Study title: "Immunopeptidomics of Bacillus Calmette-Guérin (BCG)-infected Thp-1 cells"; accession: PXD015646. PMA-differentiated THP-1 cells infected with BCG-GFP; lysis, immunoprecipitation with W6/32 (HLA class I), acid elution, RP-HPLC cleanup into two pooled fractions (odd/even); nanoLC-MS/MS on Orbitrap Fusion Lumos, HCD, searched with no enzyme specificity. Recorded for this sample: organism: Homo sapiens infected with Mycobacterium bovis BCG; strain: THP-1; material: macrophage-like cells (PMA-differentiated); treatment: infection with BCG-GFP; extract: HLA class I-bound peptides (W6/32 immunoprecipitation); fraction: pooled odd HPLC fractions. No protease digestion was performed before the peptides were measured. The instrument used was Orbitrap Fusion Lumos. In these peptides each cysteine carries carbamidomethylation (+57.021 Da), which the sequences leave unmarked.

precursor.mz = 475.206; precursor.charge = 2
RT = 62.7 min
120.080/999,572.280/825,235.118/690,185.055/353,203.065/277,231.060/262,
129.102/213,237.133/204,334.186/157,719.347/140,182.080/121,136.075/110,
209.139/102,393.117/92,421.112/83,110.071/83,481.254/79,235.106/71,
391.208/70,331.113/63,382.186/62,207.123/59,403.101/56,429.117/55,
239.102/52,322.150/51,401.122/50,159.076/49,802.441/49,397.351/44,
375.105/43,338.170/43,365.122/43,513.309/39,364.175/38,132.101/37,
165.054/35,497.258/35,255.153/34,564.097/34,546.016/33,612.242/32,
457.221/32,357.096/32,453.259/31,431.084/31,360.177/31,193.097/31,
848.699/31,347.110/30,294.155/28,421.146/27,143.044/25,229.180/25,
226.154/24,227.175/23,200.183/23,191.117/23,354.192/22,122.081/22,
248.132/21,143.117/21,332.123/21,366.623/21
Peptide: DDFPHVGY (good)
Mods: none
Calculated monoisotopic mass: 948.3977 Da
Intensity explained: 68%
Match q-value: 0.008
From protein: Ribosome biogenesis protein BOP1 (BOP1, Q14137)
Neutral mass: 948.397 Da
Residues the ladder does not order: P4-H5
What each peak is: imm(H) (110.071); imm(F) (120.080); imm(Y) (136.075); y1+ (182.080); a2+ (203.065); PH-CO internal (207.123); HV-CO internal (209.139); b2+ (231.060); PH internal (235.118); HV internal (237.133); y2+ (239.102); HVG internal (294.155); PHV internal (334.186); y3+ (338.170); y6++ (360.177); FPH internal (382.186); PHVG internal (391.208); FPHV internal (481.254); y5+ (572.280); b5+ (612.242); y6+ (719.347)